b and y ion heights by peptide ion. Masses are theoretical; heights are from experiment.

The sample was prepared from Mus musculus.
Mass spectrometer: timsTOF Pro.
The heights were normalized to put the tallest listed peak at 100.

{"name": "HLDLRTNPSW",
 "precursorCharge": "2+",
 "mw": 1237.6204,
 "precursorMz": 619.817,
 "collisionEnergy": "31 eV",
 "mz": [366.177, 736.410, 760.374, 850.453, 873.458, 988.485, 1034.538, 1101.569],
 "intensity": [87, 91, 46, 29, 100, 67, 49, 79],
 "assignment": ["b3", "b6", "y6", "b7", "y7", "y8", "b9", "y9"]}

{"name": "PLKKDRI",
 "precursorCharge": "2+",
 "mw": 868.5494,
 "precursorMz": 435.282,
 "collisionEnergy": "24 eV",
 "mz": [339.239, 403.230, 467.334, 531.325, 582.361, 659.420, 772.504],
 "intensity": [17, 18, 9, 46, 12, 100, 59],
 "assignment": ["b3", "y3", "b4", "y4", "b5", "y5", "y6"]}

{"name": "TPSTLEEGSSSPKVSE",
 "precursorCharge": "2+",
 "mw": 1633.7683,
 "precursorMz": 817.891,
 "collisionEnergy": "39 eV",
 "mz": [387.187, 500.271, 559.309, 646.341, 733.373, 758.357, 820.405, 877.426, 902.410, 1006.469, 1076.474],
 "intensity": [90, 52, 57, 22, 36, 100, 66, 86, 50, 62, 34],
 "assignment": ["b4", "b5", "y5", "y6", "y7", "b7", "y8", "y9", "b9", "y10", "b11"]}

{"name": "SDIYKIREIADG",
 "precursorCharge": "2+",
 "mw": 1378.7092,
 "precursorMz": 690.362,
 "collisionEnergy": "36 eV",
 "mz": [316.150, 375.187, 479.214, 607.309, 660.331, 720.393, 773.415, 876.494, 901.510, 1064.573],
 "intensity": [69, 54, 81, 75, 71, 76, 100, 31, 40, 59],
 "assignment": ["b3", "y4", "b4", "b5", "y6", "b6", "y7", "b7", "y8", "y9"]}

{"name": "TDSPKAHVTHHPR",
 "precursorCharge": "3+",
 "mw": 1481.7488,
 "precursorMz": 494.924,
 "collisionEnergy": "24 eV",
 "mz": [409.231, 590.328, 633.844, 647.337, 691.358, 737.358, 746.406, 937.474, 954.502],
 "intensity": [68, 77, 89, 43, 100, 12, 48, 31, 55],
 "assignment": ["y3", "y10^2", "y11^2", "y5", "y12^2", "b7", "y6", "b9", "y8"]}

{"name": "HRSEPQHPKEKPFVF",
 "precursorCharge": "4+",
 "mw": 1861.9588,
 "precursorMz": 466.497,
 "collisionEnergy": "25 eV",
 "mz": [436.710, 496.284, 510.242, 677.369, 677.852, 735.353, 766.413, 785.407, 872.412, 991.561],
 "intensity": [68, 56, 100, 46, 75, 22, 45, 23, 41, 23],
 "assignment": ["b7^2", "y8^2", "b4", "y11^2", "b11^2", "b6", "y6", "y13^2", "b7", "y8"]}

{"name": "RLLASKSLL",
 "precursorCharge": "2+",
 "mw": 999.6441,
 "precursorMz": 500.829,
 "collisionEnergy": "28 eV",
 "mz": [332.218, 454.314, 460.313, 541.346, 669.441, 756.473, 869.557],
 "intensity": [85, 100, 62, 13, 73, 61, 21],
 "assignment": ["y3", "b4", "y4", "b5", "b6", "b7", "b8"]}